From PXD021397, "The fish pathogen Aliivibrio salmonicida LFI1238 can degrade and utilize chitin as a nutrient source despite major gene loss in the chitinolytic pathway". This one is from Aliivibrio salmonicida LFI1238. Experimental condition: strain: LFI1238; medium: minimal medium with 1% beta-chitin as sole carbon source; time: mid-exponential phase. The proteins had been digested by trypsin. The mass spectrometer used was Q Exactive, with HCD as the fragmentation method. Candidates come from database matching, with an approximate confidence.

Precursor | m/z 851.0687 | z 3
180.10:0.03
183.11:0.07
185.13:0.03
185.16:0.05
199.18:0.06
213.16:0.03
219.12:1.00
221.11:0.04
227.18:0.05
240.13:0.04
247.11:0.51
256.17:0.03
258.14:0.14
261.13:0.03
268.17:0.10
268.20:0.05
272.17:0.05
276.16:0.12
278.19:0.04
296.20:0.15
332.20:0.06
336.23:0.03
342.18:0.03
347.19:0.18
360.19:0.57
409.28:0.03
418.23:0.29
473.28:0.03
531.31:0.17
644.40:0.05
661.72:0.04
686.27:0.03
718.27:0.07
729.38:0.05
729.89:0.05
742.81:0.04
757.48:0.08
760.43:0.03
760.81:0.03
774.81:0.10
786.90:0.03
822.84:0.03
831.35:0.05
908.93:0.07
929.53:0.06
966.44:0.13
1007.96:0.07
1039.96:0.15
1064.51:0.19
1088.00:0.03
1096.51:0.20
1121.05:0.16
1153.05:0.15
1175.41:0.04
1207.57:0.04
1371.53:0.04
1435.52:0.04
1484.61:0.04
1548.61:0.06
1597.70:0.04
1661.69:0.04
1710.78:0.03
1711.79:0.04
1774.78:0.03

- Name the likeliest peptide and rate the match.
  {"M[Oxidation]VILM[Oxidation]DDEDRENEGDLIIAAEK": "very strong, 99%"}

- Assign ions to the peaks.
  y2	276.16
y3	347.19
y4	418.23
y5	531.31
y6	644.40
y7	757.48
y9	929.53
y13++	729.38
y14++	786.90
y16++	908.93
y17++	966.44
y18++	1039.96
y19++	1096.51
y20++	1153.05
b2	247.11
b3	360.19
b4	473.28
y2-H2O	258.14
y18-CH4SO++	1007.96
y19-CH4SO++	1064.51
y19-NH3++	1088.00
y20-CH4SO++	1121.05
b2-CH4SO	183.11
b3-CH4SO	296.20
b3-H2O	342.18
b4-CH4SO	409.28
b14-H2O++	831.35
a2	219.12
a3	332.20
int IA	185.13
int VI-CO	185.16
int IL-CO	199.18
int VI	213.16
int IL	227.18
int IAA	256.17
int LM[Oxidation]	261.13
y13++ isotope	729.89

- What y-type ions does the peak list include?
  y2, y3, y4, y5, y6, y7, y9, y13, y14, y16, y17, y18, y19 and y20.

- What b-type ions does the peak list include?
  b2, b3 and b4.